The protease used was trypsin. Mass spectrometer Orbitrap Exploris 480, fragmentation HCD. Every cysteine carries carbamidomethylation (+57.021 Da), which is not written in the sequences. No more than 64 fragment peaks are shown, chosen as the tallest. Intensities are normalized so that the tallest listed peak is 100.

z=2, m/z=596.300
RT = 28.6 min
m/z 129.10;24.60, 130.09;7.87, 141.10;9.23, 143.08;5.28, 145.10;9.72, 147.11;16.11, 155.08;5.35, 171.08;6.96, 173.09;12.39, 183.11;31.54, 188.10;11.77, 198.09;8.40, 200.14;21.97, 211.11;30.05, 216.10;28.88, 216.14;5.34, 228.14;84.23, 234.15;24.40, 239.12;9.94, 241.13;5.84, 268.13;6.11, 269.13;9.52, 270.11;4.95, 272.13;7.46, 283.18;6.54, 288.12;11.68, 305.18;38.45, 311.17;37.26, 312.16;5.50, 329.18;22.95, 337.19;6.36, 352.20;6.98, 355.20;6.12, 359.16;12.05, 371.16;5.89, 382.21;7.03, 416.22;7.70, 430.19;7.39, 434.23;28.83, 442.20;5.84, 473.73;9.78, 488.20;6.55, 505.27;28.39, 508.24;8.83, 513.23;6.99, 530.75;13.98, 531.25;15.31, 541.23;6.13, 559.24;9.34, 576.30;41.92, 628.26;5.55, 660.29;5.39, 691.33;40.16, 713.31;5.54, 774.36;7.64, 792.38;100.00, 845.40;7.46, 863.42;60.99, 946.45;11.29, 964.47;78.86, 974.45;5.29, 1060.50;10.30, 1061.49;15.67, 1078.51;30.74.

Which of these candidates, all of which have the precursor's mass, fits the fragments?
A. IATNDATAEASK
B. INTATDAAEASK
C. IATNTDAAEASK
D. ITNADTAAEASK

Candidate B.

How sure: firm, 99%
Identified fragments: 129.10 = y1-H2O | 130.09 = y1-NH3 | 143.08 = int. AA | 145.10 = int. TA-CO | 147.11 = y1 | 155.08 = int. TA-H2O | 173.09 = int. TA | 188.10 = int. NT-CO | 198.09 = int. NT-H2O | 200.14 = a2 | 211.11 = b2-NH3 | 216.10 = int. NT | 216.14 = y2-H2O | 228.14 = b2 | 234.15 = y2 | 270.11 = int. ATD-H2O | 272.13 = int. AAE | 288.12 = int. ATD | 305.18 = y3 | 311.17 = b3-H2O | 312.16 = b3-NH3 | 329.18 = b3 | 359.16 = int. ATDA | 382.21 = b4-H2O | 416.22 = y4-H2O | 434.23 = y4 | 473.73 = y10-H2O²⁺ | 505.27 = y5 | 530.75 = y11-H2O²⁺ | 531.25 = y11-NH3²⁺ | 576.30 = y6 | 691.33 = y7 | 792.38 = y8 | 845.40 = y9-H2O | 863.42 = y9 | 946.45 = y10-H2O | 964.47 = y10 | 1060.50 = y11-H2O | 1061.49 = y11-NH3 | 1078.51 = y11